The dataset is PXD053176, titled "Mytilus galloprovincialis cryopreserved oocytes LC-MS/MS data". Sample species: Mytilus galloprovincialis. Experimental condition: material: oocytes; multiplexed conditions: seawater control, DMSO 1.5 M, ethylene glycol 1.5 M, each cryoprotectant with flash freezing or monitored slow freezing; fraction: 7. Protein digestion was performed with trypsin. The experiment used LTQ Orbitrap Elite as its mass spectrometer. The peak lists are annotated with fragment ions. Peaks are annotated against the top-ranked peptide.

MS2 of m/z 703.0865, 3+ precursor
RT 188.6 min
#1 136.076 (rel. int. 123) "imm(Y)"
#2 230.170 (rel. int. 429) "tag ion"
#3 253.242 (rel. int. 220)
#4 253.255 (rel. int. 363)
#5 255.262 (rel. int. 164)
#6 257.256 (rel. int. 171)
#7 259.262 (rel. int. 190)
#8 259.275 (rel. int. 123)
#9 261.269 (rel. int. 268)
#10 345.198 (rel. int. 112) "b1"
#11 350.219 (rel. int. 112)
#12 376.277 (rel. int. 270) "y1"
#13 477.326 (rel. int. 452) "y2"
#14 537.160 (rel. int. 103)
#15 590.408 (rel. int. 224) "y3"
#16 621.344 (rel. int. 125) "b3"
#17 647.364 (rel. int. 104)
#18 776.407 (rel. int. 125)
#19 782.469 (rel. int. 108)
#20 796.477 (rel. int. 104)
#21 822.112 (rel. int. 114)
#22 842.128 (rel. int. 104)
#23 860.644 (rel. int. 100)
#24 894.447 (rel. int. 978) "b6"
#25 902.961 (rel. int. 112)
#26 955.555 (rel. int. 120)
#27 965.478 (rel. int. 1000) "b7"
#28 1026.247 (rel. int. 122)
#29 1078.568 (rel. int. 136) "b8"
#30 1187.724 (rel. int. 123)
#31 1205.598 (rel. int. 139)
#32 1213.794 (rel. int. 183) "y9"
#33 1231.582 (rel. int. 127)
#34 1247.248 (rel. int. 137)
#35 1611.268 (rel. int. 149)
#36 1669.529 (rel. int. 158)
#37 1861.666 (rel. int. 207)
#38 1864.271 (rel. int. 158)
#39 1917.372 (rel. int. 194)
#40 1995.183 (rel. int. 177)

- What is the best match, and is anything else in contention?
  (+229.16)-DIYTGDAIVLNLITK(+229.16), probability 0.99

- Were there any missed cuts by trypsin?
  None were missed.